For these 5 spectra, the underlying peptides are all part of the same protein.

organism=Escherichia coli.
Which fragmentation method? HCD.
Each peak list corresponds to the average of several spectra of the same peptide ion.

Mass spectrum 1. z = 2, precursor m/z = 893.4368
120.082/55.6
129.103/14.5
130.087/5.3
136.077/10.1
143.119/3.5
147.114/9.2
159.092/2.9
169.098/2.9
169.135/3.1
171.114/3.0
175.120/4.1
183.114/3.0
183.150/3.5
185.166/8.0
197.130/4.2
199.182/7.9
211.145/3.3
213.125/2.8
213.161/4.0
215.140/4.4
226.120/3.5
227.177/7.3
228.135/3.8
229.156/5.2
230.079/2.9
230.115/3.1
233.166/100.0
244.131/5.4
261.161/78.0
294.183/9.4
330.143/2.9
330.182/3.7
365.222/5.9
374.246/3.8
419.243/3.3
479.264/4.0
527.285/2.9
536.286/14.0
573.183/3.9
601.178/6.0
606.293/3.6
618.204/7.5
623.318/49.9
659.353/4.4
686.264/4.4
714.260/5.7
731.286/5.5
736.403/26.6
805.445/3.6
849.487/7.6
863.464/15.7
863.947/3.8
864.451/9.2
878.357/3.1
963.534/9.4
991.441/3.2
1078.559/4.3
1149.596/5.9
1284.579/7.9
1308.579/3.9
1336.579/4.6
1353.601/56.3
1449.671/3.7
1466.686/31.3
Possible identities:
#1 LFLC[+57.0215]CADNLISGNAFK (99%)
Fragment ions: immonium F (120.08); y1-H2O (129.10); y1-NH3 (130.09); y1 (147.11); LI-CO internal (199.18); LI internal (227.18); NL internal (228.14); DN internal (230.08); a2 (233.17); b2 (261.16); y2 (294.18); SGNA internal (330.14); y3 (365.22); b3 (374.25); y4 (479.26); y5 (536.29); y6-NH3 (606.29); y6 (623.32); y7 (736.40); y8 (849.49); y9 (963.53); y10 (1078.56); y11 (1149.60)

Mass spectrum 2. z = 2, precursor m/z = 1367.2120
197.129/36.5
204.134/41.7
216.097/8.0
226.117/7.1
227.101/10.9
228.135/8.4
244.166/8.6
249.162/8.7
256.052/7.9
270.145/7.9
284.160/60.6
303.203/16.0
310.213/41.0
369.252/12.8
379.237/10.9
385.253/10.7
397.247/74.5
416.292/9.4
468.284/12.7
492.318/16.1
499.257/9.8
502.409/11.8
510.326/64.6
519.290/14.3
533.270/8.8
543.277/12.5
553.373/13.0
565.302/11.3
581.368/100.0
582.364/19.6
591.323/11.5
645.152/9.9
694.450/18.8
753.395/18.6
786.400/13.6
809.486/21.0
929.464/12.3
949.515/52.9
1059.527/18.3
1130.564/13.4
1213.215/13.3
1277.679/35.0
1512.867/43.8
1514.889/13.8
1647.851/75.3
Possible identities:
#1 SPVLLALDYNPTGDKEAPVYACLVGK (99%)
Fragment ions: PV internal (197.13); y2 (204.13); b3 (284.16); y3 (303.20); PVL internal (310.21); a4 (369.25); b4-H2O (379.24); b4 (397.25); y4 (416.29); b5-H2O (492.32); PTGDK internal (499.26); b5 (510.33); y5 (519.29); a6 (553.37); b6 (581.37); b6 isotope (582.36); b7 (694.45); y7 (753.40); b8 (809.49); y9 (949.52); y12 (1277.68); y16 (1647.85)

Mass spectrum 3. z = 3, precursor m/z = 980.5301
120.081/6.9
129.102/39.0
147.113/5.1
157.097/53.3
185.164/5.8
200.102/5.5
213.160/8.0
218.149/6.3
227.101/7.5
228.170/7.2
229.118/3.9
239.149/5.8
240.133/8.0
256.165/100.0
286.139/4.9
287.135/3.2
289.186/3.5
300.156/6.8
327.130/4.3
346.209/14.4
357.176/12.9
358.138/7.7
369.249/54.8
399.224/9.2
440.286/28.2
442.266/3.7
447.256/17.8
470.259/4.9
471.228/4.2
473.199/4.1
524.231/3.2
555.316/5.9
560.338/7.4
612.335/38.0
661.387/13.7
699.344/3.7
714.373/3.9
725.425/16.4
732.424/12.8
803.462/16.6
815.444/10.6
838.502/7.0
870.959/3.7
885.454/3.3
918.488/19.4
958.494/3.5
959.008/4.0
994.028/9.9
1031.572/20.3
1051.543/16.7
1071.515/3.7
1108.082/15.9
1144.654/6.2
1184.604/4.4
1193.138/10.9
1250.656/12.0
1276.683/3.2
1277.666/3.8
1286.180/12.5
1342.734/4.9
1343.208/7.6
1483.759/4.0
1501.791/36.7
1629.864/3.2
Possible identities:
#1 [+43.0058]-LVLADGLIDASAQKPEMIIDAATLTGAAK (99%)
Fragment ions: a1 (129.10); y1 (147.11); b1 (157.10); VL-CO internal (185.16); AQ internal (200.10); VL internal (213.16); y2 (218.15); PE internal (227.10); a2 (228.17); ID internal (229.12); b2 (256.17); DGL internal (286.14); SAQ internal (287.14); y3 (289.19); LAD internal (300.16); y4 (346.21); LADG internal (357.18); PEM internal (358.14); b3 (369.25); VLAD internal (399.22); b4 (440.29); y5 (447.26); PEMI internal (471.23); b5 (555.32); y6 (560.34); b6 (612.34); y7 (661.39); PEMIID internal (699.34); b7 (725.43); y8 (732.42); y9 (803.46); y16(2+) (815.44); b8 (838.50); y17-NH3(2+) (870.96); y10 (918.49); y20(2+) (994.03); y11 (1031.57); y21(2+) (1051.54); y22(2+) (1108.08); y12 (1144.65); y24(2+) (1193.14); y25(2+) (1250.66); y26-NH3(2+) (1277.67); y26(2+) (1286.18); y15 (1501.79)

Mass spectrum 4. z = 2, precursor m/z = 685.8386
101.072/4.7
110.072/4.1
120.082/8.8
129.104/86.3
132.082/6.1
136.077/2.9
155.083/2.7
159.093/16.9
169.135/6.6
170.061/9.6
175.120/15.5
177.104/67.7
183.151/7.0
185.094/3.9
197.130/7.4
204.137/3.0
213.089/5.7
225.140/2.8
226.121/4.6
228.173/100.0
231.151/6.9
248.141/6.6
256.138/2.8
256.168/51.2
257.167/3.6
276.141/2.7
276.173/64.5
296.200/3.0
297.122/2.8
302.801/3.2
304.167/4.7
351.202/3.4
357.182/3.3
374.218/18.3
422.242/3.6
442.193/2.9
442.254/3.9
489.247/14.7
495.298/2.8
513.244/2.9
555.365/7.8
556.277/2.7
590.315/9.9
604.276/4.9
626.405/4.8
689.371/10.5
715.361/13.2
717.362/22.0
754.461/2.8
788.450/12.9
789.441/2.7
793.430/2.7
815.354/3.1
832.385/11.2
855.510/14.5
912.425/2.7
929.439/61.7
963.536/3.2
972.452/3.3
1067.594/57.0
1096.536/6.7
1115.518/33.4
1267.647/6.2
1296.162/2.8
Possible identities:
#1 [+57.0215]-VVWPDLDDAQR (99%)
Fragment ions: immonium Q (101.07); a1 (129.10); immonium W (159.09); y1 (175.12); PD-CO internal (185.09); PD internal (213.09); a2 (228.17); b2 (256.17); b2 isotope (257.17); y3 (374.22); b3 (442.25); y4 (489.25); y5 (604.28); y6 (717.36); y7-NH3 (815.35); y7 (832.39); y8-NH3 (912.43); y8 (929.44); y9 (1115.52)

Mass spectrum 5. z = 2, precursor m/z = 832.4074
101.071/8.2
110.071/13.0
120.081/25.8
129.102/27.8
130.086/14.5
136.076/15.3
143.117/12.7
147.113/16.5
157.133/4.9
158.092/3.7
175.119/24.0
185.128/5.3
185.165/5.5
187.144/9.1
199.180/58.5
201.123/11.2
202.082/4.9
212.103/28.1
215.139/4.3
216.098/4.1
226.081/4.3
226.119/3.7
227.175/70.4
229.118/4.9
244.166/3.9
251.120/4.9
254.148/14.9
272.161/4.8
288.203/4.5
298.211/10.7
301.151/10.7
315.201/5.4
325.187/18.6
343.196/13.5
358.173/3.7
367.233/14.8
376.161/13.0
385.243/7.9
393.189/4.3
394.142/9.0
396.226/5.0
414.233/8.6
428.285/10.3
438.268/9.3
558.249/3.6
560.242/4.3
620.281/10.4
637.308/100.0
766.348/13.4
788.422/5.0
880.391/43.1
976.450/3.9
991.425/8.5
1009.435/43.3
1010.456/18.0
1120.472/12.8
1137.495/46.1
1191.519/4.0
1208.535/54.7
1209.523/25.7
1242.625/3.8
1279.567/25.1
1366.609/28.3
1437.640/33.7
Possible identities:
#1 LLASAAQENEPFW[+31.9898]R (99%)
Fragment ions: immonium Q (101.07); immonium F (120.08); LA-CO internal (157.13); y1-NH3 (158.09); y1 (175.12); LA internal (185.13); a2 (199.18); b2 (227.18); LAS-H2O internal (254.15); LAS internal (272.16); b3 (298.21); ASAA internal (301.15); LASA internal (343.20); SAAQ internal (358.17); b4-H2O (367.23); y2-NH3 (376.16); b4 (385.24); y2 (393.19); b5-H2O (438.27); y8-H2O(2+) (560.24); y4-NH3 (620.28); y4 (637.31); y5 (766.35); y6 (880.39); y7-H2O (991.43); y7 (1009.44); y8-NH3 (1120.47); y8 (1137.50); y9-NH3 (1191.52); y9 (1208.54); y9 isotope (1209.52); y10 (1279.57); y11 (1366.61); y12 (1437.64)

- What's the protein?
  Peptidase B (pepB, P37095).

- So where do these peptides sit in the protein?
  VVWPDLDDAQR (87-97), SPVLLALDYNPTGDKEAPVYACLVGK (170-195), LFLCCADNLISGNAFK (243-258), LVLADGLIDASAQKPEMIIDAATLTGAAK (282-310), LLASAAQENEPFWR (331-344).

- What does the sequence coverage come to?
  Coverage = 96/427 residues = 22%.